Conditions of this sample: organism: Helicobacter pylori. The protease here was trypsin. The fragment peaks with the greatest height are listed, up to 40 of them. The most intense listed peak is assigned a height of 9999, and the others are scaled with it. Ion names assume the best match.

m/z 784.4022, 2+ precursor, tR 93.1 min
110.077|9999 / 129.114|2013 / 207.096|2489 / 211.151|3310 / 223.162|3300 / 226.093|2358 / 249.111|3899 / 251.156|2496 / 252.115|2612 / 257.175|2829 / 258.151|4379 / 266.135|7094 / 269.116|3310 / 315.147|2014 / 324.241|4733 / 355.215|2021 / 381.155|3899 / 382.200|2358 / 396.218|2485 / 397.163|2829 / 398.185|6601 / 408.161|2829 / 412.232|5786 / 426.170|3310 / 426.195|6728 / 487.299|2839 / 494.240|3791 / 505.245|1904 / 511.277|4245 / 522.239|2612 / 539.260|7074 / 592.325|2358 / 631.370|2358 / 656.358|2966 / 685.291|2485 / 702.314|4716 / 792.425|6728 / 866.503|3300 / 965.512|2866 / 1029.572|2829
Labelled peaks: 408.161 b(4)-H2O | 412.232 y(3) | 426.170 b(4) | 522.239 b(5)-NH3 | 539.260 b(5) | 656.358 y(5) | 685.291 b(6)-NH3 | 702.314 b(6) | 866.503 y(7) | 1029.572 y(8)
Possible sequences:
1. SSNHLYPILMHQK: good
Modifications: none
Elemental formula: C70H110N20O19S
Mass error: -5.0 ppm
Source protein: UDP-4-amino-4,6-dideoxy-N-acetyl-beta-L-altrosamine transaminase (pseC, O25130)
Stretches of unproven order: S1-H4, P7-I8, L9-M10, H11-K13